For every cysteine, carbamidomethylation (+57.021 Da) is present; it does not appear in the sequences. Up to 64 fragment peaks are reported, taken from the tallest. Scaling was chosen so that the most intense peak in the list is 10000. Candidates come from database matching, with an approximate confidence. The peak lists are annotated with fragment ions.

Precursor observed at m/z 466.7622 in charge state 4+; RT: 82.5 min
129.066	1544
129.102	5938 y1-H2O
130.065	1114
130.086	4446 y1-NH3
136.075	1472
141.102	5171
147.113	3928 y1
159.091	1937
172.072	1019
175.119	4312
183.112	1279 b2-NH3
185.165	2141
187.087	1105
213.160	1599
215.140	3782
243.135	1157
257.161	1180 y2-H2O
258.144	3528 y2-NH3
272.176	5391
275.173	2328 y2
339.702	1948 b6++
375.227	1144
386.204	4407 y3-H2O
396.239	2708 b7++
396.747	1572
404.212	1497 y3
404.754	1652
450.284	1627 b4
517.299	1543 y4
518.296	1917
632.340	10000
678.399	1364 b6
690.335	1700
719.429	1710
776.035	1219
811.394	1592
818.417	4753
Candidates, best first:
* KAHLVEIQVNGGTIEQK [90%]
Modified residues: none | Molecular formula: C81H138N24O26 | Mass error: -0.9 ppm | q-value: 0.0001 | Protein match: Large ribosomal subunit protein uL3 (rpl-3, P50880) | Observed mass: 1863.020 Da | Order taken from the database: K1-L4, V5-E6, Q8-T13

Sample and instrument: Species of origin: Caenorhabditis elegans. Sample conditions: material: whole animals, neuronal proteins labelled by TurboID; genotype: pkc-1(nj3) loss of function; pan-neuronal TurboID; time: young adult; extract: streptavidin-enriched proteins, total peptides. The protease used was trypsin. MS2 spectra: HCD, acquired on Q Exactive HF.